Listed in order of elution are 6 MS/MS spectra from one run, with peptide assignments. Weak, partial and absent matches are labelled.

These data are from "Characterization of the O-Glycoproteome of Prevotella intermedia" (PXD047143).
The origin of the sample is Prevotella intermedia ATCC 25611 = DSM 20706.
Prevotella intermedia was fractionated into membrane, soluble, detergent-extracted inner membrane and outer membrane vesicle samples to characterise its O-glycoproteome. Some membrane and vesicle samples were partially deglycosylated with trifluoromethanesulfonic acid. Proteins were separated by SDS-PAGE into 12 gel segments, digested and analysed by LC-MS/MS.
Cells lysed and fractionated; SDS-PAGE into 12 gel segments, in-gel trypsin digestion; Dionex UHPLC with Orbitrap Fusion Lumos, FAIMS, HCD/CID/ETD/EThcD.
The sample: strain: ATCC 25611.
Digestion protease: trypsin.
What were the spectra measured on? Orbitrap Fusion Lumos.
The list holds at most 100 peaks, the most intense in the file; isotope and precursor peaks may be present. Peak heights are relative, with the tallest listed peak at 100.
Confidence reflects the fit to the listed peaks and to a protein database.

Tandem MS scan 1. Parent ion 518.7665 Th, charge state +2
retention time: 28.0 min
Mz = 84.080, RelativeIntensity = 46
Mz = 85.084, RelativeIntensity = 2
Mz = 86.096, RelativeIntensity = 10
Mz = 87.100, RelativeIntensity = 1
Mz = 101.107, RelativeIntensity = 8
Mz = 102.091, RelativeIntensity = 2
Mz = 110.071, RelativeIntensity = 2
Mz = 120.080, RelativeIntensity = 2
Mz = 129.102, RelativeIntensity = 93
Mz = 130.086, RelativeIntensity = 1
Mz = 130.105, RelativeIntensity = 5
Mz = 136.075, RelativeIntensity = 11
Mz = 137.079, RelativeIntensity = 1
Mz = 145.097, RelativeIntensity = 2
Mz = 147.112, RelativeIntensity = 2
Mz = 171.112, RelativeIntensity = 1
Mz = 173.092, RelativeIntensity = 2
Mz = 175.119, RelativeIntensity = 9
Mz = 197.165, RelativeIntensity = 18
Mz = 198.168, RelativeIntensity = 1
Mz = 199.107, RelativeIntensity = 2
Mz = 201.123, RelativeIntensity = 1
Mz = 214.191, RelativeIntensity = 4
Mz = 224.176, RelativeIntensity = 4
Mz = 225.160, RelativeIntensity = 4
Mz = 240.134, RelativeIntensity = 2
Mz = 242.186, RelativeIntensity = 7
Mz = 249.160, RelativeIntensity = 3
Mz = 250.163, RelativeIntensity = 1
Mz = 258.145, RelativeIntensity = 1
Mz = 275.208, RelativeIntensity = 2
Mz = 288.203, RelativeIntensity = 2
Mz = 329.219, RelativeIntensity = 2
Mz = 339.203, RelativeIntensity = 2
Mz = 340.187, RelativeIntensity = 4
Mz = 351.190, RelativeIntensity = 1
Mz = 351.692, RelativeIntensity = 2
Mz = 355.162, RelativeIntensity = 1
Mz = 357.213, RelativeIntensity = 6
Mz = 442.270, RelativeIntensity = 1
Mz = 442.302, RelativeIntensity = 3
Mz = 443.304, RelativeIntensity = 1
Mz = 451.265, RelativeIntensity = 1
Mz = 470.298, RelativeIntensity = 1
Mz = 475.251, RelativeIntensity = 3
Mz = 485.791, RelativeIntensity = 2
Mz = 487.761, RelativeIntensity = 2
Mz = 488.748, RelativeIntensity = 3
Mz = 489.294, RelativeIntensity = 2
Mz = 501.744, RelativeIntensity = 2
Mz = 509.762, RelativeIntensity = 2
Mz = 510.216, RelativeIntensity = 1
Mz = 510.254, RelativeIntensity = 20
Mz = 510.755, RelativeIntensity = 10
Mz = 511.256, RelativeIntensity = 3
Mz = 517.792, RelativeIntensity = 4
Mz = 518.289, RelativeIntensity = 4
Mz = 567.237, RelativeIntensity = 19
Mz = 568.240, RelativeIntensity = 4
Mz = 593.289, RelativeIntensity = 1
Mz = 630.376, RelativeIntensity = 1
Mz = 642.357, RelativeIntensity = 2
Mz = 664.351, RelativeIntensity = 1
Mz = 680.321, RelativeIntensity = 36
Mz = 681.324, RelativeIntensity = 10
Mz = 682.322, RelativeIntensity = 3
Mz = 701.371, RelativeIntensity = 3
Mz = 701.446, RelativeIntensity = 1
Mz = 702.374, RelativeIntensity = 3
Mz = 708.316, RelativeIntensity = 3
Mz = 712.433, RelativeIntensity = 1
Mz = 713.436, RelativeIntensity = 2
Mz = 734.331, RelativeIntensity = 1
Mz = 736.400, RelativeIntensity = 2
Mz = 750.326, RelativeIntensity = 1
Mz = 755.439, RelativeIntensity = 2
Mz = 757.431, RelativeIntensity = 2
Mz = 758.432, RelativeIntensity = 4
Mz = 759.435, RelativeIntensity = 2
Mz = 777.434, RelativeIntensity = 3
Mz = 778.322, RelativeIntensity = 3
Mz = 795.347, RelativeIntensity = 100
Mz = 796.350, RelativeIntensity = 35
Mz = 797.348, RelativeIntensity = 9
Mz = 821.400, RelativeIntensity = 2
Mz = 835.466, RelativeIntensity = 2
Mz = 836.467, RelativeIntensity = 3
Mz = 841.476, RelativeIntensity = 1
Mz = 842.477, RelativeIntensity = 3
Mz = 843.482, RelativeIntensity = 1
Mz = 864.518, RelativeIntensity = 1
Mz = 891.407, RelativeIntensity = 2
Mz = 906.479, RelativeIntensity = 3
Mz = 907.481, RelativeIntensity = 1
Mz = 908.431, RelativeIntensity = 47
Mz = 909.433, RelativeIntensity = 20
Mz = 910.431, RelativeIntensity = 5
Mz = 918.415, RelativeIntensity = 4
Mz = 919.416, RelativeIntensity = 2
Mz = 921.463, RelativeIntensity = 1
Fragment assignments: y1 +R 175.119; y2 +I 288.203; y3 +C(+119.00) 510.216; y4 +G 567.237; y5 +L 680.321; y6 +D 795.347; y7 +I 908.431; b2 +KI 242.186; b3 +D 357.213; b4 +L 470.298; y6-NH3 778.322; y7-NH3 891.407; b2-H2O 224.176; b2-NH3 225.160; b3-H2O 339.203; b3-NH3 340.187; a1 101.107; a2 214.191; a3 329.219; a4 442.302; parent-H2O++ 509.762; parent-NH3++ 510.254; internal LG 171.112; imm K-NH3 84.080; imm L/I 86.096; imm K-NH3 isotope 85.084; imm L/I isotope 87.100; a4 isotope 443.304; parent-NH3++ isotope 510.755; parent-NH3++ 2nd isotope 511.256; y4 isotope 568.240; y5 isotope 681.324; y5 2nd isotope 682.322; y6 isotope 796.350; y6 2nd isotope 797.348; y7 isotope 909.433; y7 2nd isotope 910.431
Best match: KIDLGC(+119.00)IR
ID confidence: 90%
Other contenders: n/a
PTMs: cysteinylation on C6
Precursor mass error: -2.0 ppm
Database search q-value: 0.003
Precursor neutral mass: 1035.518 Da

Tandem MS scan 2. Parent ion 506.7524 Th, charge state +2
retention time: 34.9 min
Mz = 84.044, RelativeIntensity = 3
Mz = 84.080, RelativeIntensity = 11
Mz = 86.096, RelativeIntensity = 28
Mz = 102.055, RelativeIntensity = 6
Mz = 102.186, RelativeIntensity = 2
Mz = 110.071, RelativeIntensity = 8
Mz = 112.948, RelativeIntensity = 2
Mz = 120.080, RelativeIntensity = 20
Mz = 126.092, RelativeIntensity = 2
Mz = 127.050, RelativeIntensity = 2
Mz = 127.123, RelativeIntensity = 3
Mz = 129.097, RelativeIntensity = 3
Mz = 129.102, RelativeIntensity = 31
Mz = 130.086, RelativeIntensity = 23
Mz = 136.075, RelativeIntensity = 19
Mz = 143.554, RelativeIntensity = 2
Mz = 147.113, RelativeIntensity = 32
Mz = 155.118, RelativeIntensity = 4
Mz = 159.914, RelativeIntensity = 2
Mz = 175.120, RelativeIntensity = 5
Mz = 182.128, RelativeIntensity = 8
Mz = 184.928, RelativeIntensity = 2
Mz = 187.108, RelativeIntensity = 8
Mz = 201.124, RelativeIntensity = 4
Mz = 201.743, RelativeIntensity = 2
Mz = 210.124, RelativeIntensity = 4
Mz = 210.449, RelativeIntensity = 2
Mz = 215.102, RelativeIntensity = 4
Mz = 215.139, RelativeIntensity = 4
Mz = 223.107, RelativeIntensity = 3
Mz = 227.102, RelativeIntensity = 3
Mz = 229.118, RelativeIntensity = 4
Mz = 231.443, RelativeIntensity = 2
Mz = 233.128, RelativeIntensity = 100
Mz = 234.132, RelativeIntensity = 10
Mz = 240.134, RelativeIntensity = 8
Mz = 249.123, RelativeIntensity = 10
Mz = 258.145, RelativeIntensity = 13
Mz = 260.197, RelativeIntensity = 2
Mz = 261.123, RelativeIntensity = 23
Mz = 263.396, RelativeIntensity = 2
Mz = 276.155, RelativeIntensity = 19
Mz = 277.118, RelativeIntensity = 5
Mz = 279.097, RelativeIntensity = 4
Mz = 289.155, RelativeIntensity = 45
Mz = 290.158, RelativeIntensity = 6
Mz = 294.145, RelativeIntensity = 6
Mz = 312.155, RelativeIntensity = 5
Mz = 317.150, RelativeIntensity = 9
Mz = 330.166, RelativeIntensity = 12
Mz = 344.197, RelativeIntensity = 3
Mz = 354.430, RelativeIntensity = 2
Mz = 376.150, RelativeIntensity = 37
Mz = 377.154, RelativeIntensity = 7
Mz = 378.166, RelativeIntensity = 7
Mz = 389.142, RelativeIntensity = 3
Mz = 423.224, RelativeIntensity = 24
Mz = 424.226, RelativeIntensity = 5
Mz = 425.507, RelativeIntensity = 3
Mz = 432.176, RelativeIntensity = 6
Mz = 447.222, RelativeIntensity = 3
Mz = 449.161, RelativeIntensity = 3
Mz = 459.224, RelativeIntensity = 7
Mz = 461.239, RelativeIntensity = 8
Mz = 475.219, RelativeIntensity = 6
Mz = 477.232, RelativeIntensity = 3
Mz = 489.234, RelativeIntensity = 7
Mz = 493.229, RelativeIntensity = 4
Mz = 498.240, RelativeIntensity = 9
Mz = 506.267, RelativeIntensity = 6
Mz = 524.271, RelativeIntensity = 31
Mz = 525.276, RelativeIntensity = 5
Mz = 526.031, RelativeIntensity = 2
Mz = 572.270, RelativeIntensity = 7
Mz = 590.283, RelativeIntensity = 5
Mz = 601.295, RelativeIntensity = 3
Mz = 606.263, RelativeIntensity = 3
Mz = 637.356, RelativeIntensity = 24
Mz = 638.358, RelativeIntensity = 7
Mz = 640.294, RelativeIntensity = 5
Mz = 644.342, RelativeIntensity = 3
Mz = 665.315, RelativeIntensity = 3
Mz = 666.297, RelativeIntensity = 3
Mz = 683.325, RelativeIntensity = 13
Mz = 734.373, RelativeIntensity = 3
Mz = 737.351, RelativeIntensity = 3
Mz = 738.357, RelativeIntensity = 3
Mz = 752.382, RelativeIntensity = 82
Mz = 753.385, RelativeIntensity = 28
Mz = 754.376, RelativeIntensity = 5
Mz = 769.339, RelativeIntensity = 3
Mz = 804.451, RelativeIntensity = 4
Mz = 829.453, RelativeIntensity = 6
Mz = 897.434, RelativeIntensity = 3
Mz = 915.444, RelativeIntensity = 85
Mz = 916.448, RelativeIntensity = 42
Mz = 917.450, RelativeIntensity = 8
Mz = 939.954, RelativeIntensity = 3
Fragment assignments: y1 +K 147.113; y2 +E 276.155; y3 +F 423.224; y4 +T 524.271; y5 +I 637.356; y6 +D 752.382; y7 +Y 915.444; b2 +PY 261.123; b3 +D 376.150; b4 +I 489.234; b5 +T 590.283; b6 +F 737.351; y1-H2O 129.102; y1-NH3 130.086; y2-H2O 258.145; y6-H2O 734.373; y7-H2O 897.434; b5-H2O 572.270; a2 233.128; a4 461.239; parent-NH3++ 498.240; internal DI-CO 201.124; internal IT 215.139; internal DI 229.118; internal TF 249.123; internal FE 277.118; internal YD 279.097; internal DIT-H2O 312.155; internal DIT 330.166; internal TFE 378.166; internal DITF 477.232; internal YDIT 493.229; imm E-H2O 84.044; imm K-NH3 84.080; imm L/I 86.096; imm E 102.055; imm F 120.080; imm Y 136.075; a2 isotope 234.132; b3 isotope 377.154; y3 isotope 424.226; y4 isotope 525.276; y5 isotope 638.358; b6 isotope 738.357; y6 isotope 753.385; y7 isotope 916.448; y7 2nd isotope 917.450
Best match: PYDITFEK
ID confidence: 99%
Other contenders: n/a
PTMs: none
Precursor mass error: -1.1 ppm
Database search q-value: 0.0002
Precursor neutral mass: 1011.490 Da

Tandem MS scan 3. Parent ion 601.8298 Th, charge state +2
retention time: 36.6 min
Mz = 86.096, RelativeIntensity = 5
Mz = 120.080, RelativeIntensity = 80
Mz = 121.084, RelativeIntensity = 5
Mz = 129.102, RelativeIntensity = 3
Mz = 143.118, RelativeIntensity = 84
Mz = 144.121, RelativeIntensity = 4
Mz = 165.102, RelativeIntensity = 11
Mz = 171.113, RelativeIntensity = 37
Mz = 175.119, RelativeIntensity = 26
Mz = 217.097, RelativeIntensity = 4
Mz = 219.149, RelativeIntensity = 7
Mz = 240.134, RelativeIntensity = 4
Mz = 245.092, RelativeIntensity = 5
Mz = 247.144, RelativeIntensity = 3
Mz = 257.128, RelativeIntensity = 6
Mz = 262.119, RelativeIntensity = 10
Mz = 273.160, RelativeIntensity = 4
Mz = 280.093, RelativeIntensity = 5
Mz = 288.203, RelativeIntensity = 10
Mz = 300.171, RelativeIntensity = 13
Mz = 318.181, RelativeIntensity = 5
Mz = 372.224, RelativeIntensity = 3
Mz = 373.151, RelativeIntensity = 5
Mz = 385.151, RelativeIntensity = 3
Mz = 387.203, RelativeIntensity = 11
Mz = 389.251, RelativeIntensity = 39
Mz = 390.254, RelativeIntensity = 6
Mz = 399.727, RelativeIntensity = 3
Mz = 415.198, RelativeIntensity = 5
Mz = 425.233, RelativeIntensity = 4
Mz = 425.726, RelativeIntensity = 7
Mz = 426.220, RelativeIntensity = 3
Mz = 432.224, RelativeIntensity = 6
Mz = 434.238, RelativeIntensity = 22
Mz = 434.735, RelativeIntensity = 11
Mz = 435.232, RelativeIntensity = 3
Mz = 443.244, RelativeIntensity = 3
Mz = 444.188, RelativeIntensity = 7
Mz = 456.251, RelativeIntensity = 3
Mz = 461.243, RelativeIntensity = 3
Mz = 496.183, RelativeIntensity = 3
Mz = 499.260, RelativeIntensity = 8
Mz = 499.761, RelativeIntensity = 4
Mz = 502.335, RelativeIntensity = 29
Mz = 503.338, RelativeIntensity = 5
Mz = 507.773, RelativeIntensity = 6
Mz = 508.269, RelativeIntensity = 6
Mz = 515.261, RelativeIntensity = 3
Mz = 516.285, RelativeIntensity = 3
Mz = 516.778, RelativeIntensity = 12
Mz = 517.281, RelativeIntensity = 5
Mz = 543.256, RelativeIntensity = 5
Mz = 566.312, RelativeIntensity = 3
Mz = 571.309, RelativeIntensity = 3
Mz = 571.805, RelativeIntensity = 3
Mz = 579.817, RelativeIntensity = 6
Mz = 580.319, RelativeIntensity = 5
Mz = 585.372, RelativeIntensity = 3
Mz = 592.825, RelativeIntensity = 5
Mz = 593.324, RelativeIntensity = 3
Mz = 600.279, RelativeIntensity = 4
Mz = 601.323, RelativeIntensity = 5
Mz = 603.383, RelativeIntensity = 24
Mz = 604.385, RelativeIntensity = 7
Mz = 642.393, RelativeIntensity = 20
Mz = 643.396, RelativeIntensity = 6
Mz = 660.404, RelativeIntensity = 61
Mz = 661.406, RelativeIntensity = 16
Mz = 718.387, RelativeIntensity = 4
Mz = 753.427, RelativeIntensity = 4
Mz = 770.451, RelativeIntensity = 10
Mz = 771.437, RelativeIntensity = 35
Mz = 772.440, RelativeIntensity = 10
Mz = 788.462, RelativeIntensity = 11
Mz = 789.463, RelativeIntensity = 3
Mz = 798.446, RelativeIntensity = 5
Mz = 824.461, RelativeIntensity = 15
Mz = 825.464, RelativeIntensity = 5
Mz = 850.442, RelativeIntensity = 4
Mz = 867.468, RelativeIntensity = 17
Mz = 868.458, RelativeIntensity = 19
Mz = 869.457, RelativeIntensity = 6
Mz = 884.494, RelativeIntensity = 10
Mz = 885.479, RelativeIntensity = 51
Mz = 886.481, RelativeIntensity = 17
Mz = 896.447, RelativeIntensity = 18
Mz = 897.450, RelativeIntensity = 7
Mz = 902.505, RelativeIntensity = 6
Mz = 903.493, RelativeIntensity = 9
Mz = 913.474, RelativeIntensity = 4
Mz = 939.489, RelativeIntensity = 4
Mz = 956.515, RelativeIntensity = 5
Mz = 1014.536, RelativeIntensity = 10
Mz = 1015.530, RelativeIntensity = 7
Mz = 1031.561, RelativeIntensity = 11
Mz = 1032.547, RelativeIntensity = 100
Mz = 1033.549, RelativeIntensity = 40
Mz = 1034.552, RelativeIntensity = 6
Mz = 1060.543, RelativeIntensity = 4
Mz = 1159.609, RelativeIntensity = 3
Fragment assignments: y1 +R 175.119; y2 +I 288.203; y3 +T 389.251; y4 +I 502.335; y6 +GT 660.404; y7 +Q 788.462; y8 +N(-17.03) 885.479; y8++ 443.244; y9 +F 1032.547; y9++ 516.778; y10++ +V 566.312; b2 +AV 171.113; b3 +F 318.181; b4 +N(-17.03) 415.198; b5 +Q 543.256; y3-NH3 372.224; y5-H2O 585.372; y6-H2O 642.393; y7-H2O 770.451; y7-NH3 771.437; y8-H2O 867.468; y8-NH3 868.458; y8-H2O++ 434.238; y9-H2O 1014.536; y9-H2O++ 507.773; y9-NH3++ 508.269; b3-H2O 300.171; a2 143.118; a4 387.203; a5 515.261; parent-H2O++ 592.825; internal FN(-17.03)-CO 217.097; internal VF-CO 219.149; internal FN(-17.03) 245.092; internal VF 247.144; internal FN(-17.03)Q 373.151; imm L/I 86.096; imm F 120.080; imm F isotope 121.084; a2 isotope 144.121; y3 isotope 390.254; y8-H2O++ isotope 434.735; y4 isotope 503.338; y9++ isotope 517.281; parent-H2O++ isotope 593.324; y6-H2O isotope 643.396; y6 isotope 661.406; y7-NH3 isotope 772.440; y7 isotope 789.463; y8-NH3 isotope 869.457; y8 isotope 886.481; y9-H2O isotope 1015.530; y9 isotope 1033.549; y9 2nd isotope 1034.552
Best match: AVFN(-17.03)QGTITIR
ID confidence: 65%
Other contenders: AVFNQ(-17.03)GTITIR (10%); none of these (25%)
Too few site-determining ions to place the modification firmly.
Precursor neutral mass: 1201.645 Da

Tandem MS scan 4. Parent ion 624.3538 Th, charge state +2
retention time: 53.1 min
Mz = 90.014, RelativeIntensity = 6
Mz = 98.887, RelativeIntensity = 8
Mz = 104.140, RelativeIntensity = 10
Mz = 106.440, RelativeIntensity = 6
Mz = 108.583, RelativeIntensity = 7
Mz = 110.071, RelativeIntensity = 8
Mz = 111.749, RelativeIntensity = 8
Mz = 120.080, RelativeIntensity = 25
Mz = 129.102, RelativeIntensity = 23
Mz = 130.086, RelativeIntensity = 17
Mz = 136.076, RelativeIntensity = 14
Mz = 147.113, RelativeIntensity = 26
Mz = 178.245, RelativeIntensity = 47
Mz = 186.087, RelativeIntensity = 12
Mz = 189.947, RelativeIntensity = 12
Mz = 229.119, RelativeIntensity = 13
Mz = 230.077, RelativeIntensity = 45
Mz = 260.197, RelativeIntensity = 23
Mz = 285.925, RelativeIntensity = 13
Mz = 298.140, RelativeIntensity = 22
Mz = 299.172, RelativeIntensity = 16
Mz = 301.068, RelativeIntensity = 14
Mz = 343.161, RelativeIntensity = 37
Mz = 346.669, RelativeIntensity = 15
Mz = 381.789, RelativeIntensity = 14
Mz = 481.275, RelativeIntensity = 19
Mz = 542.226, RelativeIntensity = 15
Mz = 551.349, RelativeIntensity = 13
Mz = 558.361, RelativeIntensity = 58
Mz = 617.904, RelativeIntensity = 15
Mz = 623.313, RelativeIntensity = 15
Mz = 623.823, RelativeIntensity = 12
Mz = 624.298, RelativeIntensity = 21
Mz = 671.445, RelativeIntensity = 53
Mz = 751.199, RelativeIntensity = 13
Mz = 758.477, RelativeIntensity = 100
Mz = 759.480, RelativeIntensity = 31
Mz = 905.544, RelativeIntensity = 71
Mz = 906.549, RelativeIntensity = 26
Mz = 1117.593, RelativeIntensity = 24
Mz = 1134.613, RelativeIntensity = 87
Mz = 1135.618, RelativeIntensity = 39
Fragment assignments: y1 +K 147.113; y2 +L 260.197; y5 +ANL 558.361; y6 +I 671.445; y7 +S 758.477; y8 +F 905.544; y10 +N(+0.98)N 1134.613; b2 +LN(+0.98) 229.119; b3 +N 343.161; y1-H2O 129.102; y1-NH3 130.086; y10-NH3 1117.593; internal AN 186.087; internal N(+0.98)N 230.077; internal IAN 299.172; imm F 120.080; y7 isotope 759.480; y8 isotope 906.549; y10 isotope 1135.618
Best match: LN(+0.98)NFSIANLLK
ID confidence: 98%
Other contenders: n/a
PTMs: deamidation on N2
Precursor mass error: +0.7 ppm
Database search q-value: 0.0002
Precursor neutral mass: 1246.693 Da

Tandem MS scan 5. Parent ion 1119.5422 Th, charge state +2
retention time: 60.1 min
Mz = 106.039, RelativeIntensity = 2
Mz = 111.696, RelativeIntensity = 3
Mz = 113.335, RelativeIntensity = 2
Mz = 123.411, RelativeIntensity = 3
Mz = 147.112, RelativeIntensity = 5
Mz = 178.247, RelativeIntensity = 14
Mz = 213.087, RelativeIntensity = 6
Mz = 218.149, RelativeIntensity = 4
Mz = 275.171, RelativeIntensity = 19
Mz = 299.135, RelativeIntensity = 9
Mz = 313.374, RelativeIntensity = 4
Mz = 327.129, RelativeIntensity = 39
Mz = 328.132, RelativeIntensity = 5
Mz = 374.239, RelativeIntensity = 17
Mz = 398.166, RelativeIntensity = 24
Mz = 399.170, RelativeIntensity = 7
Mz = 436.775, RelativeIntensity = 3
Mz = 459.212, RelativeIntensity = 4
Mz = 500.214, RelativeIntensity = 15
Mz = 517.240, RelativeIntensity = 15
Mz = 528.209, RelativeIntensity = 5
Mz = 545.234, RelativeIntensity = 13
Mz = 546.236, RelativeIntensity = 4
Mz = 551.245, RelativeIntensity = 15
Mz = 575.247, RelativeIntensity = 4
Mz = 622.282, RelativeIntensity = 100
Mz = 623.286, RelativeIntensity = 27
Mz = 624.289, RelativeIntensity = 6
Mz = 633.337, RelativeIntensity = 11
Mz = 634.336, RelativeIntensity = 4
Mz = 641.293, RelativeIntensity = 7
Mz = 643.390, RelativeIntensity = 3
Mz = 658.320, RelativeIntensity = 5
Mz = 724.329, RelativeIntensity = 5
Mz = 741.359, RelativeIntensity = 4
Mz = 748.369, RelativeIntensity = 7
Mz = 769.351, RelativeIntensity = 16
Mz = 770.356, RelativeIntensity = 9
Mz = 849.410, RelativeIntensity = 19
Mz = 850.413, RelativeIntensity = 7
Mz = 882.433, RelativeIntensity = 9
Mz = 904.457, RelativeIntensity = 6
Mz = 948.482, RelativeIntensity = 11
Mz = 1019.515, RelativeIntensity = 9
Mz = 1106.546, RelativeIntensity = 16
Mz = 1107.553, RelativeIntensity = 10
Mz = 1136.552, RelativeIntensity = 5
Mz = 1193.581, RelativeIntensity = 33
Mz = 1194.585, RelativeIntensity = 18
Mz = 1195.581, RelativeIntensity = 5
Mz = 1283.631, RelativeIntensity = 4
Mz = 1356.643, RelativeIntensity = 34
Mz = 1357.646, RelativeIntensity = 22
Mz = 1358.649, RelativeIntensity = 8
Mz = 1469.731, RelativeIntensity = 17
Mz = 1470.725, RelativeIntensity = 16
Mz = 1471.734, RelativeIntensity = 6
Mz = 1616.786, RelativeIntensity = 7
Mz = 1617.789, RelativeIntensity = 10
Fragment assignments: y1 +K 147.112; y2 +A 218.149; y3 +G 275.171; y4 +V 374.239; y6 +C(+57.02)V 633.337; y7 +D 748.369; y8 +T 849.410; y9 +V 948.482; y10 +A 1019.515; y11 +S 1106.546; y12 +S 1193.581; y13 +Y 1356.643; y14 +L 1469.731; y15 +F 1616.786; b5 551.245; b6 +A 622.282; b7 +F 769.351; b8 +L 882.433; a7 741.359; internal PD 213.087; internal PDN 327.129; internal PDNA 398.166; internal PDNAF 545.234; internal PDNAFL 658.320; internal PDN isotope 328.132; internal PDNA isotope 399.170; internal PDNAF isotope 546.236; b6 isotope 623.286; b6 2nd isotope 624.289; y6 isotope 634.336; b7 isotope 770.356; y8 isotope 850.413; y11 isotope 1107.553; y12 isotope 1194.585; y12 2nd isotope 1195.581; y13 isotope 1357.646; y13 2nd isotope 1358.649; y14 isotope 1470.725; y14 2nd isotope 1471.734; y15 isotope 1617.789
Best match: (-18.01)-EIPDNAFLYSSAVTDC(+57.02)VVGAK
ID confidence: 75%
Other contenders: none of these (25%)
Precursor neutral mass: 2237.070 Da

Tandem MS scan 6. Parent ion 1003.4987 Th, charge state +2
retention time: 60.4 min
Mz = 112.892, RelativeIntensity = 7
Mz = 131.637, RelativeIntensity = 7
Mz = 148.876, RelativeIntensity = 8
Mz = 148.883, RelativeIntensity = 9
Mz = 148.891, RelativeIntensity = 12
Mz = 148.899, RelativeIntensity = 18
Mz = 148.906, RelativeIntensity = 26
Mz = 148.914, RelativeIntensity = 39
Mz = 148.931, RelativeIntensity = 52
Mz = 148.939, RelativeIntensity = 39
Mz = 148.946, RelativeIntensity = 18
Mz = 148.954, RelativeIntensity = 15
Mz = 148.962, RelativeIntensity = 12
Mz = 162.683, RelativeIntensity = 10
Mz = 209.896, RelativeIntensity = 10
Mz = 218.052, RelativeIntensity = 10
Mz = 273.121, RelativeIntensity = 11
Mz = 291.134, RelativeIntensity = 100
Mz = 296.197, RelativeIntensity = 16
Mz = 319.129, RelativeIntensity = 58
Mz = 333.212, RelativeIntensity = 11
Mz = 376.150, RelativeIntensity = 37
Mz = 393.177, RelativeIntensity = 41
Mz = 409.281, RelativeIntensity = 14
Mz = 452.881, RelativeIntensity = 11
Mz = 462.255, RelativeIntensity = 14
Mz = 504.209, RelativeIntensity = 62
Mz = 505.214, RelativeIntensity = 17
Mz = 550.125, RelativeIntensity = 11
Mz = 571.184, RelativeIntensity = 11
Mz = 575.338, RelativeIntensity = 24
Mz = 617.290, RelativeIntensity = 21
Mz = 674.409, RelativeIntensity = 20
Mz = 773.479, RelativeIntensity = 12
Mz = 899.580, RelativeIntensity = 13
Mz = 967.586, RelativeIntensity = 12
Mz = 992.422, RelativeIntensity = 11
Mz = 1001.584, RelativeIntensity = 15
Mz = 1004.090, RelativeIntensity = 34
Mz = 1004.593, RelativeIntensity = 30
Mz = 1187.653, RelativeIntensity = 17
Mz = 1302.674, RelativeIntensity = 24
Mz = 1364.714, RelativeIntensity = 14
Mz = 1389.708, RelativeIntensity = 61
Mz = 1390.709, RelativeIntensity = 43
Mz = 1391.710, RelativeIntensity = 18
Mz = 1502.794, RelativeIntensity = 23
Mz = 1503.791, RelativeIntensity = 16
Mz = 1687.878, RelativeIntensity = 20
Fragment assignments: y3 +SVK 333.212; y4 +E 462.255; y5 +L 575.338; y6 +V 674.409; y7 +V 773.479; y9 +ID 1001.584; y11 +AD 1187.653; y12 +D 1302.674; y13 +S 1389.708; y14 +I 1502.794; y16 +GQ 1687.878; b2 +(+26.02)-EY 319.129; b3 +G 376.150; b4 +Q 504.209; b5 +I 617.290; a2 291.134; b4 isotope 505.214; y13 isotope 1390.709; y13 2nd isotope 1391.710; y14 isotope 1503.791
Best match: (+26.02)-EYGQISDADIDVVLESVK
ID confidence: 90%
Other contenders: n/a
PTMs: an acetaldehyde adduct on the N-terminus
Precursor mass error: -3.1 ppm
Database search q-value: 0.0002
Precursor neutral mass: 2004.983 Da